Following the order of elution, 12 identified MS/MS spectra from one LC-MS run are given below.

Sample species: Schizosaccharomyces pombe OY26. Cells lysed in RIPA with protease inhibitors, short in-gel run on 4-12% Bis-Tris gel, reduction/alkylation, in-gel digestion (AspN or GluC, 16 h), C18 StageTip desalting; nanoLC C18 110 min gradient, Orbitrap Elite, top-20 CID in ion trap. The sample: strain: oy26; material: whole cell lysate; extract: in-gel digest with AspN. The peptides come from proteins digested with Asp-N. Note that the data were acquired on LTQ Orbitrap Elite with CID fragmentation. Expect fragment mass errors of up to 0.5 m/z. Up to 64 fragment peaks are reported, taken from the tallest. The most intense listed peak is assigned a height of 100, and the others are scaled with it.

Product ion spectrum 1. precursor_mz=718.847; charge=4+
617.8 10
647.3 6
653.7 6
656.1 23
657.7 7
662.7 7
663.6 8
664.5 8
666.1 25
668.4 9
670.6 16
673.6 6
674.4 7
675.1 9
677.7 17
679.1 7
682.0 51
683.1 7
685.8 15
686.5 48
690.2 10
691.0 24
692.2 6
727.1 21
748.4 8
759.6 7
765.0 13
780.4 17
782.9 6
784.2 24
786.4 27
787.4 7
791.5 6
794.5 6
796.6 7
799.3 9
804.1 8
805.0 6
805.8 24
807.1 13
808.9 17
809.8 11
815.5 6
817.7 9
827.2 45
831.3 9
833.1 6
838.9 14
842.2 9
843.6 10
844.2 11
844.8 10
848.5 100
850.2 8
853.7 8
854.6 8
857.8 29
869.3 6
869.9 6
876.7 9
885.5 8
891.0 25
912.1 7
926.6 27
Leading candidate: DAVTRRSLGYAYVNFHNM[Oxidation]EDGEKAL
Chance of being right: 0.90
Calculated monoisotopic mass: 2871.3610 Da; Taxon: Schizosaccharomyces pombe
Fragment matches: 727.1 = b13++, 786.4 = b7+, 787.4 = b7+ iso1, 848.5 = b15-H2O++ or b22+++

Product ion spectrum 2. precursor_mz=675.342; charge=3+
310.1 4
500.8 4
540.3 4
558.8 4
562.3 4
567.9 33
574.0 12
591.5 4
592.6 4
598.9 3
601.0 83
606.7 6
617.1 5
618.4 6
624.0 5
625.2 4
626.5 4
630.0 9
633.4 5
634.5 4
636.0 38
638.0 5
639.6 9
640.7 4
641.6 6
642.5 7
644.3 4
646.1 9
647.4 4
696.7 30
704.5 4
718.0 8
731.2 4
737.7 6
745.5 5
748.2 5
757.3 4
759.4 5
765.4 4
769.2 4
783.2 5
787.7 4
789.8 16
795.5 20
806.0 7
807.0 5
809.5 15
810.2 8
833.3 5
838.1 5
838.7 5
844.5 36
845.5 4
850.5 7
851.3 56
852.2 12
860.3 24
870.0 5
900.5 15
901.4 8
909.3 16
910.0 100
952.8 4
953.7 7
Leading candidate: DRGVKTIMVNYNPETVST
Chance of being right: 0.99
Calculated monoisotopic mass: 2023.0044 Da; Taxon: Schizosaccharomyces pombe
Fragment matches: 574.0 = b15+++, 633.4 = y6+, 636.0 = b17+++, 639.6 = b11++, 696.7 = b12++, 809.5 = b14++, 860.3 = b15++, 900.5 = b16-H2O++, 909.3 = b16++

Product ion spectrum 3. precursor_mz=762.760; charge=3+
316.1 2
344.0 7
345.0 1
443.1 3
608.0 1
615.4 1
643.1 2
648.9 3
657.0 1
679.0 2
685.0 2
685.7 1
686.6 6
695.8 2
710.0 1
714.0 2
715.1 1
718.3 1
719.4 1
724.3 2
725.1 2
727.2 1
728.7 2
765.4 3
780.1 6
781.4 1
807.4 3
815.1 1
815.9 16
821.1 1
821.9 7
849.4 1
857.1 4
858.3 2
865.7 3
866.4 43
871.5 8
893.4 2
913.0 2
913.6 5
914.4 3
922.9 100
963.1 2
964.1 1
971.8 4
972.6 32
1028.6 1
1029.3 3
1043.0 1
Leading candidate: DDLVLTAC[Carbamidomethyl]LAASRKRKGLDAI
Chance of being right: 0.90
Calculated monoisotopic mass: 2285.2526 Da; Taxon: Schizosaccharomyces pombe
Fragment matches: 344.0 = b3+, 443.1 = b4+, 780.1 = y14++, 815.9 = y15++, 857.1 = y16-H2O++, 866.4 = y16++, 871.5 = b8-NH3+, 913.6 = y17-H2O++, 922.9 = y17++, 963.1 = y18-H2O++

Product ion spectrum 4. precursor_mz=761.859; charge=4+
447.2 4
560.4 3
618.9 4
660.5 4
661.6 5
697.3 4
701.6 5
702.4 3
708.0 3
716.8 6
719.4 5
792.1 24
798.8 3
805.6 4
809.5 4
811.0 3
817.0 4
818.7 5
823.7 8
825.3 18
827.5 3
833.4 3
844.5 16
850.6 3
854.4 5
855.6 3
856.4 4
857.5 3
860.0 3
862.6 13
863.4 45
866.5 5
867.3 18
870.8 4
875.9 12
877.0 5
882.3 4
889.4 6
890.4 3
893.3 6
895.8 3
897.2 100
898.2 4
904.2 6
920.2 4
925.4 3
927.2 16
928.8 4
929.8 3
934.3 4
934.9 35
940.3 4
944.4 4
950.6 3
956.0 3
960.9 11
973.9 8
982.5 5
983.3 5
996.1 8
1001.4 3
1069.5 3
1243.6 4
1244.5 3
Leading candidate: DSIHELSWIDVDEWC[Carbamidomethyl]IRGGSEIGTNR
Chance of being right: 0.90
Calculated monoisotopic mass: 3043.4094 Da; Taxon: Schizosaccharomyces pombe
Fragment matches: 447.2 = y4+, 560.4 = y5+, 833.4 = y8+, 863.4 = b14++, 875.9 = y15++, 982.5 = y17++

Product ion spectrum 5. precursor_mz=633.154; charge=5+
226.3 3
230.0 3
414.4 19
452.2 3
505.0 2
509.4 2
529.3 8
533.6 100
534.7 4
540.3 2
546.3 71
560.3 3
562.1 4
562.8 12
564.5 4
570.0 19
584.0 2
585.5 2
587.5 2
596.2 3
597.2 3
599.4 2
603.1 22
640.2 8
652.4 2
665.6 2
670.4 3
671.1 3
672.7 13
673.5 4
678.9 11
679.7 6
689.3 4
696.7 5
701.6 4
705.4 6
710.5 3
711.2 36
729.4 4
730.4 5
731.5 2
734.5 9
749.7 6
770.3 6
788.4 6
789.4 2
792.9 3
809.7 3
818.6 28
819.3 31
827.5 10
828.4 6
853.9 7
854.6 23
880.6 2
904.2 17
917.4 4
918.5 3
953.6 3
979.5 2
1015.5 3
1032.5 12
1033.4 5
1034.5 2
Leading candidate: DNMSKLVEDPQVVAPFLPKLLPGLYHIK
Chance of being right: 0.99
Calculated monoisotopic mass: 3160.7359 Da; Taxon: Schizosaccharomyces pombe
Fragment matches: 230.0 = b2+, 414.4 = y7++, 546.3 = y14+++, 560.3 = y4+, 570.0 = y15+++, 603.1 = y16+++, 678.9 = b12++, 689.3 = b6+, 711.2 = y19+++, 730.4 = y6+, 731.5 = y6+ iso1, 788.4 = b7+, 789.4 = b7+ iso1, 818.6 = y14++, 827.5 = y7+, 828.4 = y7+ iso1, 917.4 = b8+, 1015.5 = b9-NH3+, 1032.5 = b9+, 1033.4 = b9+ iso1

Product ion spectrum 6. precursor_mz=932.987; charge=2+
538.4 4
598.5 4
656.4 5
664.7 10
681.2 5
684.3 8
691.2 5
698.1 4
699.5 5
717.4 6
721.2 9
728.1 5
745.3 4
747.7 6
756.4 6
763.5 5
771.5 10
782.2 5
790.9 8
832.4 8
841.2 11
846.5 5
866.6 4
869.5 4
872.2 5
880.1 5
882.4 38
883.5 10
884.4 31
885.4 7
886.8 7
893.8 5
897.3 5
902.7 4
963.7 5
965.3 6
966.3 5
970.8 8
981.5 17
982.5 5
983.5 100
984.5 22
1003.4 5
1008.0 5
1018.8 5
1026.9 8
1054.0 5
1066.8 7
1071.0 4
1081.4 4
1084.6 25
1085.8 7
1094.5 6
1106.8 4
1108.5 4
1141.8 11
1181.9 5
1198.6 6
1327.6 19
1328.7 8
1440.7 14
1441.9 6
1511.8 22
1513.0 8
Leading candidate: DGIERLSLVTGGEIASTF
Chance of being right: 0.99
Calculated monoisotopic mass: 1863.9578 Da; Taxon: Schizosaccharomyces pombe
Fragment matches: 538.4 = y5+, 656.4 = a6+, 664.7 = b13++, 684.3 = b6+, 771.5 = b7+, 790.9 = y15++ or b16-H2O++, 882.4 = y9+, 883.5 = y9+ iso1, 884.4 = b8+, 885.4 = b8+ iso1, 981.5 = y10+, 982.5 = y10+ iso1, 983.5 = b9+, 984.5 = b9+ iso1, 1084.6 = b10+, 1094.5 = y11+, 1198.6 = b12+, 1327.6 = b13+, 1328.7 = b13+ iso1, 1440.7 = b14+, 1441.9 = b14+ iso1, 1511.8 = b15+

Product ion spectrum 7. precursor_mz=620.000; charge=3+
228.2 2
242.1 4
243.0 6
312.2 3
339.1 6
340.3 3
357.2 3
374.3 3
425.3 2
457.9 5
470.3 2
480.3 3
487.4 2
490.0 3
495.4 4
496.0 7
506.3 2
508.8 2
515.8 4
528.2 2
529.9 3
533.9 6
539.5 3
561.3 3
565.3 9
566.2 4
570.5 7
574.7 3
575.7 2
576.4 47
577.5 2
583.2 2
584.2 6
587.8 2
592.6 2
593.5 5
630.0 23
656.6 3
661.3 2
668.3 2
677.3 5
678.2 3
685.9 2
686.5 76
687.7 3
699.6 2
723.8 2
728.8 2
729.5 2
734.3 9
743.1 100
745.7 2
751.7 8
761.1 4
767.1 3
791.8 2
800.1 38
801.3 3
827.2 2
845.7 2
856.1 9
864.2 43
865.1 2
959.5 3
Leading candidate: DREVQRTMLELLNQL
Chance of being right: 0.99
Calculated monoisotopic mass: 1856.9778 Da; Taxon: Schizosaccharomyces pombe
Fragment matches: 374.3 = y3+, 565.3 = b9++, 576.4 = b14+++, 630.0 = b10++, 686.5 = b11++, 734.3 = b12-H2O++ or b12-NH3++, 743.1 = b12++, 800.1 = b13++, 864.2 = b14++

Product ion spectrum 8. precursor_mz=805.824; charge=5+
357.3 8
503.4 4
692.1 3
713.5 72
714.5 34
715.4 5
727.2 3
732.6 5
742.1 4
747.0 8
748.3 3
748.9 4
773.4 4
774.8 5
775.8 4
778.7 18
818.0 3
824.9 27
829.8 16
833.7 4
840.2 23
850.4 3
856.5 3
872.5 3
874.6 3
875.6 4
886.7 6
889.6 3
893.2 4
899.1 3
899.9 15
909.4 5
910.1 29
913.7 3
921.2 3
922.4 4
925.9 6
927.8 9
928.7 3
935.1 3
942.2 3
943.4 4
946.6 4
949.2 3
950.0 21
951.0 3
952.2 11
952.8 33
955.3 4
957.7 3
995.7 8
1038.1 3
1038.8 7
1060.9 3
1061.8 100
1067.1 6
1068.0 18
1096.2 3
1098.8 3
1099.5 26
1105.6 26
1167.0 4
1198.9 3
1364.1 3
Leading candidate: DYYLKRELLMGIFEAGFERPSPIQEESIPIALSGR
Chance of being right: 0.90
Calculated monoisotopic mass: 4024.0768 Da; Taxon: Schizosaccharomyces pombe
Fragment matches: 503.4 = y5+, 713.5 = y7+, 714.5 = y7+ iso1, 913.7 = y9+, 952.2 = b24+++, 995.7 = b25+++

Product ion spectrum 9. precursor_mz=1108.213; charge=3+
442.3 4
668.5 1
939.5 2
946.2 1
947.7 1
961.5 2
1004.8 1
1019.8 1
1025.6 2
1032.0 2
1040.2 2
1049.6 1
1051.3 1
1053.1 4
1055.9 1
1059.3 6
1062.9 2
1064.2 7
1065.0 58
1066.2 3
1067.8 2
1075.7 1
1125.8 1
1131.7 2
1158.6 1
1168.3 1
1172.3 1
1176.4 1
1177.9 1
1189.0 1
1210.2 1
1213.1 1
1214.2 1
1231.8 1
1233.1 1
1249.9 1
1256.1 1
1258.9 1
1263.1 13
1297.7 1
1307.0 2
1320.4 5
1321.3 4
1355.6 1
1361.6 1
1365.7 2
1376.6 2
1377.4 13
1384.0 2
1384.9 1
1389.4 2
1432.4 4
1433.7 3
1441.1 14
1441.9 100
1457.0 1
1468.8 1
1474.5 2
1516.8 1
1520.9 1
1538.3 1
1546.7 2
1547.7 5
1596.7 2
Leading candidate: DGGFSTFFSETGQGKYVPRSIYVDLEPNVI
Chance of being right: 0.90
Calculated monoisotopic mass: 3321.6194 Da; Taxon: Schizosaccharomyces pombe
Fragment matches: 442.3 = y4+, 1065.0 = b29+++, 1131.7 = b21++, 1263.1 = b23++, 1320.4 = b24++, 1432.4 = b26-H2O++, 1441.1 = b26++, 1547.7 = y27++

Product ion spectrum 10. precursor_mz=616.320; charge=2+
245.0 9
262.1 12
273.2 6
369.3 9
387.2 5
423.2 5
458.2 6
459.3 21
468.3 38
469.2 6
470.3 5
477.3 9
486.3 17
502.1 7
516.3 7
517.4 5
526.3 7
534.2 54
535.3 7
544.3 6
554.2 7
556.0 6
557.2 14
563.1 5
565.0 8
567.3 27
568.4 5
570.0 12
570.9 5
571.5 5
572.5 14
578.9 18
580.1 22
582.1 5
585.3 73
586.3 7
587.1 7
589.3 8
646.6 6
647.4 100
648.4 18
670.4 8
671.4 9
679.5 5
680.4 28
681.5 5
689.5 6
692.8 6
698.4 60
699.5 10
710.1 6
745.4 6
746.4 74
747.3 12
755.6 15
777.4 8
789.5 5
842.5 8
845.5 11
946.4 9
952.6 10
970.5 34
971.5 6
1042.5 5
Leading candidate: DGITVVLGSQWG
Chance of being right: 0.99
Calculated monoisotopic mass: 1230.6245 Da; Taxon: Schizosaccharomyces pombe
Fragment matches: 262.1 = y2+, 369.3 = b4-H2O+, 387.2 = b4+, 458.2 = a5+, 459.3 = y4-H2O+, 468.3 = b5-H2O+, 477.3 = y4+, 486.3 = b5+, 516.3 = y5-H2O+, 534.2 = y5+, 535.3 = y5+ iso1, 567.3 = b6-H2O+, 568.4 = b6-H2O+ iso1, 585.3 = b6+, 586.3 = b6+ iso1, 647.4 = y6+, 648.4 = y6+ iso1, 670.4 = a7+, 680.4 = b7-H2O+, 681.5 = b7-H2O+ iso1, 698.4 = b7+, 699.5 = b7+ iso1, 746.4 = y7+, 747.3 = y7+ iso1, 842.5 = b9+, 845.5 = y8+, 946.4 = y9+, 952.6 = b10-H2O+, 970.5 = b10+, 971.5 = b10+ iso1, 1042.5 = y10-NH3+

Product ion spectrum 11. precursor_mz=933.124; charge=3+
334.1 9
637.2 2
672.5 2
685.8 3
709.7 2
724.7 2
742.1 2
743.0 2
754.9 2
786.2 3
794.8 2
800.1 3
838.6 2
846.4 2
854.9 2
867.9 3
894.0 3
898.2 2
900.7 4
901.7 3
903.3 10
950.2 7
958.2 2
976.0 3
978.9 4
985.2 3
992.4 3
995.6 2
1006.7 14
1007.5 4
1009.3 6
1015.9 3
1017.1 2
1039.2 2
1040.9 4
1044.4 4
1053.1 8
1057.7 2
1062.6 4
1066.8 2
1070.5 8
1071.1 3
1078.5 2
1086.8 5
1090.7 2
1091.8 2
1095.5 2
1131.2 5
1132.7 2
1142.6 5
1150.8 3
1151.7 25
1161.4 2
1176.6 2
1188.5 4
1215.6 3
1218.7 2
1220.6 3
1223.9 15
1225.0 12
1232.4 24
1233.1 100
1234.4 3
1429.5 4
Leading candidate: DILAKDHSPFFVLNSDVIC[Carbamidomethyl]EYPFA
Chance of being right: 0.90
Calculated monoisotopic mass: 2796.3469 Da; Taxon: Schizosaccharomyces pombe
Fragment matches: 334.1 = y3+, 685.8 = b12++, 786.2 = y6+, 900.7 = b16++, 950.2 = b17++, 1006.7 = b18++, 1086.8 = b19++, 1223.9 = b21-H2O++, 1232.4 = b21++

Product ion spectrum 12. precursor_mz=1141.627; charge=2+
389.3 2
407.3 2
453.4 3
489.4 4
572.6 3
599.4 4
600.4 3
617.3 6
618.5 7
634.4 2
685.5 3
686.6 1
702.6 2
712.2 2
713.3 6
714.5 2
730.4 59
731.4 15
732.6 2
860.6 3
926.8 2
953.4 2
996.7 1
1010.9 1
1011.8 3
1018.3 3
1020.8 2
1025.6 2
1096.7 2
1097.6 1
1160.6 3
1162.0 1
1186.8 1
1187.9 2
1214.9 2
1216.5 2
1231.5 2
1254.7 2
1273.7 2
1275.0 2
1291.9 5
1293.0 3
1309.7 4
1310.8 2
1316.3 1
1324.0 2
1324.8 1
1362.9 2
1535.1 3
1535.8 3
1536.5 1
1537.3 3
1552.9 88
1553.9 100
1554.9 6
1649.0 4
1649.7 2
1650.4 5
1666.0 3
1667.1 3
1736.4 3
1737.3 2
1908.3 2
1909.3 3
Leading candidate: DIFQLLPPTAQVVLLSATMPQ
Chance of being right: 0.99
Calculated monoisotopic mass: 2281.2392 Da; Taxon: Schizosaccharomyces pombe
Fragment matches: 599.4 = b5-H2O+, 634.4 = y6+, 713.3 = b6-NH3+, 730.4 = b6+, 731.4 = b6+ iso1, 860.6 = y8+, 1096.7 = b10+, 1097.6 = b10+ iso1, 1324.0 = b12+, 1324.8 = b12+ iso1, 1552.9 = y15+, 1553.9 = y15+ iso1, 1666.0 = y16+, 1667.1 = y16+ iso1, 1908.3 = b18+, 1909.3 = b18+ iso1